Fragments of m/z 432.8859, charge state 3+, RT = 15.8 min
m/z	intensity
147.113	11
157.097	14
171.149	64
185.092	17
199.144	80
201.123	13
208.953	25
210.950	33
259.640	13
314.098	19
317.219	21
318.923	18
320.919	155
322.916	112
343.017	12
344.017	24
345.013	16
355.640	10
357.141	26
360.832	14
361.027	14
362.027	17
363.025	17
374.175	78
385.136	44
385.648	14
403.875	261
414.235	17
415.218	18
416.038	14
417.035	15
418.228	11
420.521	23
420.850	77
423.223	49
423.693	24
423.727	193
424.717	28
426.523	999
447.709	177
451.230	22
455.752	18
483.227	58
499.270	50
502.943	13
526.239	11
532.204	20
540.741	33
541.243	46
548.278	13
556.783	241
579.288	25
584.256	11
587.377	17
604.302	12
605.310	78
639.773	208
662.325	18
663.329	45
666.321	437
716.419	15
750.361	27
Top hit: SPDSGHEVELVK (fairly high, 90%)
Modified residues: none
Elemental formula: C55H89N15O21
Precursor error: +0.1 ppm
Bond coverage: 8 of 11
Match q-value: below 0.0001
Order not shown by the fragments: G5-H6, V8-L10
Peak labels: 147.113 (y1); 157.097 (a2); 185.092 (b2); 355.640 (b7²⁺); 403.875 (y11³⁺); 455.752 (y8²⁺); 499.270 (y9²⁺); 526.239 (b10²⁺); 556.783 (y10²⁺); 587.377 (y5); 605.310 (y11²⁺); 716.419 (y6)

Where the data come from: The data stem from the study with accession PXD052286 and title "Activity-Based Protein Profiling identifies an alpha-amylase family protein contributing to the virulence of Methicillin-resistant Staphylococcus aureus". Sample organism: Staphylococcus aureus. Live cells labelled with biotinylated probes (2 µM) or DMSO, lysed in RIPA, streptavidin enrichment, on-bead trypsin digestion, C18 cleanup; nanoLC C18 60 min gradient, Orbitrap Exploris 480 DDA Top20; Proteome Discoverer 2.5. Experimental condition: strain: USA300 JE2; material: cells; medium: tryptic soy agar with 100 mM MgCl2; time: 24 h growth; extract: streptavidin enrichment of probe-labelled proteins. Enzyme: trypsin. Fragmentation by CID.